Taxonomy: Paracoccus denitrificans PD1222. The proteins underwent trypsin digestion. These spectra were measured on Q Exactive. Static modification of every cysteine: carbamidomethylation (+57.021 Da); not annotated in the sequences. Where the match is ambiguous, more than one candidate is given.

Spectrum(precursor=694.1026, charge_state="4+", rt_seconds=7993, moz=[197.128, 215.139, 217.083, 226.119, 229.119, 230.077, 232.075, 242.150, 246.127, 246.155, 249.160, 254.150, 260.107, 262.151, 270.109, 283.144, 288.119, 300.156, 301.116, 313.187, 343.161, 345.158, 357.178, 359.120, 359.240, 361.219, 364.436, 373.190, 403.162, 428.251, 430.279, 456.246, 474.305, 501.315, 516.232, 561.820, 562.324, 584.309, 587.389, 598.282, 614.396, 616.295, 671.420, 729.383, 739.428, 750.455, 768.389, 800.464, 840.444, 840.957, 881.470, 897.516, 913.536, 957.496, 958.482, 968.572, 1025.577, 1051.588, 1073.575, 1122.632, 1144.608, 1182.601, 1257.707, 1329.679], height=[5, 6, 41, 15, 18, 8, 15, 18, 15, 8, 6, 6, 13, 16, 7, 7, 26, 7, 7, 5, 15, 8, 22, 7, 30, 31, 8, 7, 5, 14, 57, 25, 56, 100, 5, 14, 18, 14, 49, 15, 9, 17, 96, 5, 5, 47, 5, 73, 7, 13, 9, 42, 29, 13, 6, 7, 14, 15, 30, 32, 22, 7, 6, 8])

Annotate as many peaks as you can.
y2 246.16
y3 359.24
y4 430.28
y5 501.32
y6 614.40
y7 671.42
y8 800.46
y9 913.54
y10 1073.58
y11 1144.61
y12 1257.71
b3 242.15
b4 357.18
b5 456.25
b7 584.31
b9-H2O 768.39
b10-H2O 881.47
a5 428.25
int TI-H2O 197.13
int TI 215.14
int LD 229.12
int ND 230.08
int AC 232.08
int MQ 260.11
int ALD 300.16
int QLA 313.19
int IND 343.16
int LAC 345.16
int NDE 359.12
int MQL 373.19
int CIE 403.16

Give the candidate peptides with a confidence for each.
1. GALDVGATTINDEMQLACIEGIAALAR: 99%
Probably co-isolated: TTDGQLILDPGAFYILVSR, 3+, precursor 693.71. Ions: y2 262.15, y3 361.22, y4 474.31, y5 587.39, b6 616.30, b7 729.38, y6 750.46, y7 897.52, b9 957.50, y9 1025.58, y10 1122.63, b12 1182.60